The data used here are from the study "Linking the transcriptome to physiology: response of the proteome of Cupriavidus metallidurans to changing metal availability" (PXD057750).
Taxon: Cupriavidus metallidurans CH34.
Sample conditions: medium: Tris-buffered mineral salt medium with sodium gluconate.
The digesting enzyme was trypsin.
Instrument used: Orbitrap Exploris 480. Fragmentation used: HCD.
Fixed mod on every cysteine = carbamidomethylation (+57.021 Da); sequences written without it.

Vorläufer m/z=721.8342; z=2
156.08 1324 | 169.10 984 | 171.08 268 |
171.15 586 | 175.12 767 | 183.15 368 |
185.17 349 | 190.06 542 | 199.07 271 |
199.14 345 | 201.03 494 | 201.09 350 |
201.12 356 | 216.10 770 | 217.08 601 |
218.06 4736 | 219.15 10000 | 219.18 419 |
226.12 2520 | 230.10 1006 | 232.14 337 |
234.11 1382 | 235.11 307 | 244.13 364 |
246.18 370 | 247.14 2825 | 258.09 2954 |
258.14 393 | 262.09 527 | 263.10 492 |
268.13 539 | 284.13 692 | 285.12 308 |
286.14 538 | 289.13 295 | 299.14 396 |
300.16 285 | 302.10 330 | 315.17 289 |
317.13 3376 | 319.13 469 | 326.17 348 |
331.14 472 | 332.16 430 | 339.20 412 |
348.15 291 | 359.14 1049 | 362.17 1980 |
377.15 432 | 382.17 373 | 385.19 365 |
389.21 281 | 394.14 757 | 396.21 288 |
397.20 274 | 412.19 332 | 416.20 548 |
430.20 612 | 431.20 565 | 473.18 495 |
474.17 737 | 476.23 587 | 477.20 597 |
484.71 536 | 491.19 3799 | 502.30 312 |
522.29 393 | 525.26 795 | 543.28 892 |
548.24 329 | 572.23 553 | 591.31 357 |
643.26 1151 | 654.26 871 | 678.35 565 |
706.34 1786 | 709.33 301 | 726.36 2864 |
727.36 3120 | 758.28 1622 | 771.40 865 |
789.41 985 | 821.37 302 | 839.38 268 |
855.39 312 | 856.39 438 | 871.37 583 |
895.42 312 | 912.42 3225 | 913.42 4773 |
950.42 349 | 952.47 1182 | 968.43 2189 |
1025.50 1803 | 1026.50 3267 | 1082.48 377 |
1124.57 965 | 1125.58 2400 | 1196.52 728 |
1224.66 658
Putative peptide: FVDADKLYPCTN
Est. probability: 0.99
Competing matches: none found
Theoretical neutral mass: 1441.6548 Da | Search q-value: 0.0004 | Organism: Cupriavidus metallidurans
Interpreted peaks: y2-H2O = 216.10, y2-NH3 = 217.08, a2 = 219.15, y2 = 234.11, b2 = 247.14, int(VDA) = 286.14, int(DAD) = 302.10, int(ADK) = 315.17, int(PCT) = 359.14, b3 = 362.17, y3 = 394.14, y4-H2O = 473.18, y4-NH3 = 474.17, y4 = 491.19, b9++ = 525.26, b5 = 548.24, y5 = 654.26, b7-H2O = 771.40, b7 = 789.41, y7 = 895.42, b8 = 952.47, y10 = 1196.52